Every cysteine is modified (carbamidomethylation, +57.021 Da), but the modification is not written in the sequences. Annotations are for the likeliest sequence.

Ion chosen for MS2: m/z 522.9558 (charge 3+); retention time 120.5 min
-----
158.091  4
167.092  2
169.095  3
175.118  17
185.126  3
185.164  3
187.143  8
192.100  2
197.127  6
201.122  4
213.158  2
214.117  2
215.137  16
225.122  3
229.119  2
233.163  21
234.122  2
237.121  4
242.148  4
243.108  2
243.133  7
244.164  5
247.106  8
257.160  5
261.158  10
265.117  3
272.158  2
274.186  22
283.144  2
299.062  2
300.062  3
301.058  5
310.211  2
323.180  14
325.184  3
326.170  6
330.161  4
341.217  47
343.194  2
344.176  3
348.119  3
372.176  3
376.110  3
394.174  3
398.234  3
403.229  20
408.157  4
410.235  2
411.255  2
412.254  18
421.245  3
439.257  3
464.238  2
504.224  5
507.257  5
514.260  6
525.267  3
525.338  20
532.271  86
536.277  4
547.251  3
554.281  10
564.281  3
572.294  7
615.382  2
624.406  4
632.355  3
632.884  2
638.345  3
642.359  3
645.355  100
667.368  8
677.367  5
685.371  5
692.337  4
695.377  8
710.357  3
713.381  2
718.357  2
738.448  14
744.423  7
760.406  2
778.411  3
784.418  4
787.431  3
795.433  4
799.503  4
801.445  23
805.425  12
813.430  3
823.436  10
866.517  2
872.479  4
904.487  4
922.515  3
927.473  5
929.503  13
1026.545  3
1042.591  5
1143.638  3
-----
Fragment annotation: 158.091 is y1-NH3+; 175.118 is y1+; 185.164 is internal VI-CO; 187.143 is internal TL-CO; 197.127 is internal TL-H2O; 201.122 is internal EV-CO; 213.158 is internal VI; 215.137 is internal TL; 225.122 is internal IE-H2O; 229.119 is internal EV; 233.163 is a2+; 237.121 is internal YT-CO; 242.148 is internal LGA; 243.133 is internal IE; 247.106 is internal YT-H2O; 257.160 is y2-NH3+; 261.158 is b2+; 265.117 is internal YT; 272.158 is internal TLG; 274.186 is y2+; 323.180 is y5++; 341.217 is internal AGVI; 343.194 is internal TLGA; 372.176 is internal IEE; 403.229 is y3+; 507.257 is b4-H2O+; 514.260 is y4-H2O+; 525.267 is b4+; 532.271 is y4+; 638.345 is b5+; 645.355 is y5+; 677.367 is b6-H2O+; 695.377 is b6+; 744.423 is y6+; 784.418 is y7-NH3+; 795.433 is a8+; 801.445 is y7+; 805.425 is b8-H2O+; 823.436 is b8+; 872.479 is y8+; 904.487 is b9-H2O+; 922.515 is b9+; 929.503 is y9+; 1042.591 is y10+; 1143.638 is y11+
What it could be:
  LFYTLGAGVIEEVR | 0.99
Molecular formula: C73H115N17O21; Theoretical neutral mass: 1565.8453 Da; Share of listed intensity explained: 70%; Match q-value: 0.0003; Neutral mass: 1565.846 Da; Order not fixed by the main ion series: L1-F2

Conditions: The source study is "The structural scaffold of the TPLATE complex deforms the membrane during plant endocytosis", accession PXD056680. Sampled organism(s): Arabidopsis thaliana. The protein sample was treated with trypsin for digestion.